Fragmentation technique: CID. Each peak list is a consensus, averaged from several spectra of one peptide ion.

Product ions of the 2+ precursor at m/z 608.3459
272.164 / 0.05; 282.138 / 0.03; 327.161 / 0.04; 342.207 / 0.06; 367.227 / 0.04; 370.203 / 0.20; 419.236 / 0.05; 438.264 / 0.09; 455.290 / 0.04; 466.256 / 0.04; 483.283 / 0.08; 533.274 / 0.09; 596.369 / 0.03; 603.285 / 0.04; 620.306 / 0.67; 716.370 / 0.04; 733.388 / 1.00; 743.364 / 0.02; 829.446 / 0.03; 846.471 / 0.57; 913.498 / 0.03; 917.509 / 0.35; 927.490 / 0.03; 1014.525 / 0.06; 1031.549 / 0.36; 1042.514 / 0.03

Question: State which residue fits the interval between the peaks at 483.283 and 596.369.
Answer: The distance between the peaks is 113.086, which fits the residue mass of leucine or isoleucine (L/I), 113.084.

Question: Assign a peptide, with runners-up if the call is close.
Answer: ALNALLSNFPR
Match confidence: 99%

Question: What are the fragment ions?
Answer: {"419.24": "y3 +FPR", "533.27": "y4 +N", "620.31": "y5 +S", "733.39": "y6 +L", "846.47": "y7 +L", "917.51": "y8 +A", "1031.55": "y9 +N", "370.20": "b4", "483.28": "b5 +L", "596.37": "b6 +L", "603.29": "y5-NH3", "829.45": "y7-NH3", "1014.53": "y9-NH3", "282.14": "b3-NH3", "466.26": "b5-NH3", "342.21": "a4", "455.29": "a5"}

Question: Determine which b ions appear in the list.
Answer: b4, b5 and b6.